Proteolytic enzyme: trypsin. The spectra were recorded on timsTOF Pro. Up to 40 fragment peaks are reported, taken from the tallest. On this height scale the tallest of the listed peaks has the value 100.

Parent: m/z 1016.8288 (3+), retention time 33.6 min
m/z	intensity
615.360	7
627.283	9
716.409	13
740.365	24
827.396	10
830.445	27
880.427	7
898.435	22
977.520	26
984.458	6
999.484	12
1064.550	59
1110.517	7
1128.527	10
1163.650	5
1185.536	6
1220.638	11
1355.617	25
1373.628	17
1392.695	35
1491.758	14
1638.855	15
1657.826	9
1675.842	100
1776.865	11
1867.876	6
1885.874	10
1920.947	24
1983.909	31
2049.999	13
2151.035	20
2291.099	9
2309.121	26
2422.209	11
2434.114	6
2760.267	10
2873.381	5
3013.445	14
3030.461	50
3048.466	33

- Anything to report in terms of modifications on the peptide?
  No, nothing to report.

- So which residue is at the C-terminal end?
  Arginine, R.

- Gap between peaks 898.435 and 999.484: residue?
  The interval measures 101.049 and matches threonine (T), residue mass 101.048.

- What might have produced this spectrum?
  FSTYQLSATEGSTPSVGDGVSFNTNNVLR
How sure: 99%
Runners-up: n/a

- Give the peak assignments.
  - 615.36: y5
- 627.28: b5
- 716.41: y6
- 740.37: b6
- 827.40: b7
- 830.45: y7
- 880.43: b8-H2O
- 898.44: b8
- 977.52: y8
- 999.48: b9
- 1064.55: y9
- 1110.52: b10-H2O
- 1128.53: b10
- 1185.54: b11
- 1220.64: y11
- 1355.62: b13-H2O
- 1373.63: b13
- 1392.70: y13
- 1491.76: y14
- 1657.83: y16-H2O
- 1675.84: y16
- 1885.87: b19
- 1920.95: y19
- 2050.00: y20
- 2151.04: y21
- 2291.10: y23-H2O
- 2309.12: y23
- 2422.21: y24
- 2434.11: b24
- 3048.47: precursor

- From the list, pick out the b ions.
  b5, b6, b7, b8, b9, b10, b11, b13, b19 and b24.